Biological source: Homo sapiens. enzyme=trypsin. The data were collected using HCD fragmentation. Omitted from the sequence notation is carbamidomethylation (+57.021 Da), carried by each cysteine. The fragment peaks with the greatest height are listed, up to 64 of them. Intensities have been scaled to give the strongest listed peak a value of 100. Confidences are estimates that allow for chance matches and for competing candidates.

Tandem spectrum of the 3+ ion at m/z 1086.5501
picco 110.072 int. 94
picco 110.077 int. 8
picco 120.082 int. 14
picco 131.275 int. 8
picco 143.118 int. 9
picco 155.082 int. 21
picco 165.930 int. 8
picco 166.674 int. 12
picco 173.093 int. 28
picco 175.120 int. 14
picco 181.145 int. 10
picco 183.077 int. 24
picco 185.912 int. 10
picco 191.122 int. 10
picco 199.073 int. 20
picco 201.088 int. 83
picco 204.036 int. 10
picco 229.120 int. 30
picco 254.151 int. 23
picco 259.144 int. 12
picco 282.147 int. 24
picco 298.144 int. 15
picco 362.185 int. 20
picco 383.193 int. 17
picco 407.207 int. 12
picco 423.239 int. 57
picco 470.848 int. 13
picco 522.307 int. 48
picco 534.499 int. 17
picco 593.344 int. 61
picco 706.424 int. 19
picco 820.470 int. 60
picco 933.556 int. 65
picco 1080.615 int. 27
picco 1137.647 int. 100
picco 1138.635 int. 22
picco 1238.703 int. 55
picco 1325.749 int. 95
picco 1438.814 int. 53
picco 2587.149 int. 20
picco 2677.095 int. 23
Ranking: {"EAVESLGNSHLSQNSHELSTGFLNLAVFTR": 0.90}
Elemental formula: C141H221N41O48 | Monoisotopic mass: 3256.6113 Da | Bond coverage: 11 of 29 | Protein: Arf-GAP with SH3 domain, ANK repeat and PH domain-containing protein 3 (ASAP3, Q8TDY4) | Organism: Homo sapiens | Residues whose order the peaks leave open: E1-A2, V3-E17, L18-S19, G21-F22, F28-T29
Fragment assignments: 175.120 y1 | 423.239 y3 | 522.307 y4 | 593.344 y5 | 706.424 y6 | 820.470 y7 | 933.556 y8 | 1137.647 y10 | 1238.703 y11 | 1438.814 y13 | 201.088 b2 | 259.144 y2-NH3 | 183.077 b2-H2O | 282.147 b3-H2O | 173.093 a2 | 229.120 int VE | 110.072 immonium H | 120.082 immonium F